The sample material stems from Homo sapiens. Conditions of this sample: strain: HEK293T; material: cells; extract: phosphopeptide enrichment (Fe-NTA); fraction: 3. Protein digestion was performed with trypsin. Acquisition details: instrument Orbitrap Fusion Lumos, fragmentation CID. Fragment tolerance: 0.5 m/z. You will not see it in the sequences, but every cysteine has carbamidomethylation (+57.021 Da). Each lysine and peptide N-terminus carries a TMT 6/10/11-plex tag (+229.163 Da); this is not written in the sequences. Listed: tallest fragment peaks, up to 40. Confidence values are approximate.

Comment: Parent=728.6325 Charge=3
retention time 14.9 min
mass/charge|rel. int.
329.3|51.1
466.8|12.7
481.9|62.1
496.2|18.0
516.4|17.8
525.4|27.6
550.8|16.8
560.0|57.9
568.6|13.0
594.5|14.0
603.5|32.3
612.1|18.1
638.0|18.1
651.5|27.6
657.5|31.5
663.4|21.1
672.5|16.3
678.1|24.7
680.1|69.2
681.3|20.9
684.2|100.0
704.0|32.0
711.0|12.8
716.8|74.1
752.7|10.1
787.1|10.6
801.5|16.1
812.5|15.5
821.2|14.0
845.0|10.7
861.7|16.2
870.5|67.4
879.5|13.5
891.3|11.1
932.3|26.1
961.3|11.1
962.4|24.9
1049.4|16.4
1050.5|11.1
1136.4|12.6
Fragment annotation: y_3 +PGR at 329.3, y_4 +S[+79.9663] at 496.2, y_6 +PS at 680.1, y_8 +S[+79.9663]N at 961.3, b_6 at 891.3, b_7 +A at 962.4, b_7^2 at 481.9, b_8 +S at 1049.4, b_9 +S at 1136.4, b_13^2 at 801.5, b_14^2 +S at 845.0, b_9-H2O^2 at 560.0, b_10-H2O^2 at 603.5, b_15-H3PO4^2 at 879.5, b_9^2 or y_10^2 at 568.6, y_11^2 or b_10^2 at 612.1, y_13^2 or b_12-H3PO4^2 at 704.0, b_12^2 or b_13-H3PO4^2 at 752.7, y_6 13C at 681.3, b_8 13C at 1050.5
Matches: {"METVSNASSSS[+79.9663]NPSS[+79.9663]PGR": "35%", "METVSNASSS[+79.9663]SNPSS[+79.9663]PGR": "25%", "METVSNASS[+79.9663]SSNPSS[+79.9663]PGR": "25%"}